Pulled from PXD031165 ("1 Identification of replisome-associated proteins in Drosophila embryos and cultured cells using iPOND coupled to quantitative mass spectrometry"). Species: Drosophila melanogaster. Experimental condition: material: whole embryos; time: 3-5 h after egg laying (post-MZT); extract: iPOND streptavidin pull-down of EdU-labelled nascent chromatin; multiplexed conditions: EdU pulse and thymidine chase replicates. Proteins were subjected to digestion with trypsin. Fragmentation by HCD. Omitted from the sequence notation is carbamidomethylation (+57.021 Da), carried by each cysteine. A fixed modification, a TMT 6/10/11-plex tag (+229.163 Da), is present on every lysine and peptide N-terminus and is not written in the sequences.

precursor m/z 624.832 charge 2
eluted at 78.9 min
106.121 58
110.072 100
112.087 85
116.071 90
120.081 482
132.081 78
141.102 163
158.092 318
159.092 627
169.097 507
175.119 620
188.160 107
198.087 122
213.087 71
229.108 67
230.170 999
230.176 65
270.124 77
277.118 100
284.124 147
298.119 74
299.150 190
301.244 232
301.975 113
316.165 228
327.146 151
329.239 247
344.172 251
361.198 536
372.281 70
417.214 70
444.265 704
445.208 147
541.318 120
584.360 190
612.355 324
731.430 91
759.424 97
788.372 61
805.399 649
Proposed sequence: VDPAFEWR
Confidence: 99%
PTMs: only the fixed ones
Monoisotopic mass: 1247.6502 Da
Bonds covered: 7 of 7
Protein match: Hpr1 (Hpr1, Q9VNI8)
Taxon: Drosophila melanogaster
Measured neutral mass: 1247.649 Da
Residues the ladder does not order: none
Assignments:
  112.09 imm. R-NH3
  120.08 imm. F
  141.10 int. PA-CO
  158.09 y1-NH3
  159.09 imm. W
  169.10 int. PA
  175.12 y1
  213.09 int. DP
  230.17 intact tag
  277.12 int. FE
  284.12 int. DPA
  301.24 a1
  316.17 int. PAF
  329.24 b1
  344.17 y2-NH3
  361.20 y2
  444.27 b2
  445.21 int. PAFE
  541.32 b3
  584.36 a4
  612.36 b4
  731.43 a5
  759.42 b5
  788.37 y6-NH3
  805.40 y6